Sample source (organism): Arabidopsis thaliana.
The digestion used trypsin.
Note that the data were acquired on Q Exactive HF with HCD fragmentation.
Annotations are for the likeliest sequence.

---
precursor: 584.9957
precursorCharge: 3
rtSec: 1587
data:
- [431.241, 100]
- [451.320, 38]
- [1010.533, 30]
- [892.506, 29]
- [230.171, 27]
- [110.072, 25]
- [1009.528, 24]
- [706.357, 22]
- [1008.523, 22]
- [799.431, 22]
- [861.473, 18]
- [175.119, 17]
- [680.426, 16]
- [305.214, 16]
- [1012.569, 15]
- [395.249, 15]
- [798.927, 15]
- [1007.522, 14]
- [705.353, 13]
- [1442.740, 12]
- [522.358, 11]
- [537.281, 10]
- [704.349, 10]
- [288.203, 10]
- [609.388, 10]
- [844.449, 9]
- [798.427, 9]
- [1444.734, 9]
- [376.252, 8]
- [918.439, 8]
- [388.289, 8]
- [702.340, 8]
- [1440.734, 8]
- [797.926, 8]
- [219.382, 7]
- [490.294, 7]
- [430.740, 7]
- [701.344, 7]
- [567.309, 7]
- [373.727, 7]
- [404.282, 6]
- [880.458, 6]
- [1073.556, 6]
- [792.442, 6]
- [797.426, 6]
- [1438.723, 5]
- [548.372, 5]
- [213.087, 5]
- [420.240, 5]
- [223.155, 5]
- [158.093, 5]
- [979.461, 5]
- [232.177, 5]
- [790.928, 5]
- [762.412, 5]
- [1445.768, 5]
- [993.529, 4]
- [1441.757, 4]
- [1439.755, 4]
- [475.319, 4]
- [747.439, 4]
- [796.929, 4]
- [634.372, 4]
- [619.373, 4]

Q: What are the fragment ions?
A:
451.320 → y1
522.358 → y2
609.388 → y3
680.426 → y4
892.506 → y6
404.282 → b1
475.319 → b2
373.727 → b4++
861.473 → b5
431.241 → b5++
1073.556 → b7
537.281 → b7++
844.449 → b5-NH3
305.214 → whole tag

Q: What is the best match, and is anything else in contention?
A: (+304.21)-VARDDPDASAK(+304.21)
Confidence in the match: 0.99

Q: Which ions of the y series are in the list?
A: y1, y2, y3, y4 and y6.

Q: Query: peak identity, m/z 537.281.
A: The signal at m/z 537.281 corresponds to b7++, namely the first 7 residues (VARDDPD), charge 2+.

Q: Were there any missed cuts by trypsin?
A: Yes; the enzyme missed 1, after R3.

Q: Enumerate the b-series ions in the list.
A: b1, b2, b4, b5 and b7.